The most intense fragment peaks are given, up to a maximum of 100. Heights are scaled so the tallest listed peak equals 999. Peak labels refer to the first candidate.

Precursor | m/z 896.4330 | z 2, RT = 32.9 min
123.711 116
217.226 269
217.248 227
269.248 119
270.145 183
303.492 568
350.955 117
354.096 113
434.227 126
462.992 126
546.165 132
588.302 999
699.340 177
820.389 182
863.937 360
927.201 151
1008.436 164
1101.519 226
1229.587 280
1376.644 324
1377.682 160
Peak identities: b3-H2O at 270.145 | y5 at 588.302 | y6-NH3 at 699.340 | b7 at 820.389 | y9 at 1101.519 | y10 at 1229.587 | y11 at 1376.644
Peptide matches:
#1 SSLQFQEQQQPEQSK (prob. 90%)
PTMs: none
Molecular formula: C75H118N22O29
Mass error: +4.4 ppm
Share of listed intensity explained: 46%
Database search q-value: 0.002
Source protein: RNA-directed DNA polymerase (ORF, Q94885)
Protein positions: 122-136
Taxon: Drosophila melanogaster
Stretches of unproven order: S1-Q4, P11-K15

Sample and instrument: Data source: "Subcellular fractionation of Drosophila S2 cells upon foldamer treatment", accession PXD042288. The analysed material came from Drosophila melanogaster. The sample: material: cultured cells; medium: Schneider's Drosophila medium; time: 48 h. Peptides were produced with trypsin as the protease. Run on Q Exactive HF, fragmented with HCD.